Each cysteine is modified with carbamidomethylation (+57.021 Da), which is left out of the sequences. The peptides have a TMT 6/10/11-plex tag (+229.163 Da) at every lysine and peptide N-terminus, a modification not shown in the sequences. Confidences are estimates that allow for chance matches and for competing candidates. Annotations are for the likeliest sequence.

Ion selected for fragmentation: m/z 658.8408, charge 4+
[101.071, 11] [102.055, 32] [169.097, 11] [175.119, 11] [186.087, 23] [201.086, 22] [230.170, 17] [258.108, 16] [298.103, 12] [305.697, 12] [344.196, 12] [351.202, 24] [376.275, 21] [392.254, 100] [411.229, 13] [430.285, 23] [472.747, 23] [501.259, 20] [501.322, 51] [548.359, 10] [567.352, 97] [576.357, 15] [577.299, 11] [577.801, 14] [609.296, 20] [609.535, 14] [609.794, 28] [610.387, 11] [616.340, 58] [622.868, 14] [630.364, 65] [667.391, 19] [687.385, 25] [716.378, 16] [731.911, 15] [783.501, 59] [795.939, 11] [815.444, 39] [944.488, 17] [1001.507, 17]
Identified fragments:
immonium Q: 101.071
immonium E: 102.055
internal PA: 169.097
y1: 175.119
internal GQ: 186.087
internal AE: 201.086
cleaved tag: 230.170
internal QE: 258.108
y5^2: 392.254
y9^3: 411.229
b2: 430.285
b3: 501.322
y9-98^2: 567.352
y9^2: 616.340
b4: 630.364
y11-98^2: 667.391
b5: 687.385
y11^2: 716.378
y12-98^2: 731.911
y5: 783.501
y14-98^2: 795.939
b6: 815.444
b7: 944.488
b8: 1001.507
Likeliest peptide: TVAEGQEGAEAEPAVT(ph)PPKGR, probability 99%
Modifications: phosphorylation on T16; Theoretical neutral mass: 2631.3311 Da; Mass error: +1.1 ppm; Backbone bonds with an ion: 11 of 20; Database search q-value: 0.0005; Source protein: Caveolae-associated protein 4a (cavin4a, A1L260); Residues: 277-297; Species: Danio rerio; Observed mass: 2631.334 Da; Order not fixed by the main ion series: T1-V2, A9-E10, A11-E12, P13-T16, P17-G20

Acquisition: The material is from Danio rerio. Digestion of the proteins employed trypsin. Acquired on Q Exactive Plus with HCD.